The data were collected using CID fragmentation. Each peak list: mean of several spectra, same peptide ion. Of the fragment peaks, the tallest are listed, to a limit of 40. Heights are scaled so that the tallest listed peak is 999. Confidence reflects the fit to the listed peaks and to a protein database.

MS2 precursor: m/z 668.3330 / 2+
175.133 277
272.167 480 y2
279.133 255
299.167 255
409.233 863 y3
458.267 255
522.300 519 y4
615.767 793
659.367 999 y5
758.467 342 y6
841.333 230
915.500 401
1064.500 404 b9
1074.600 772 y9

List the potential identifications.
TC[Carbamidomethyl]STQVHLHPR (99%)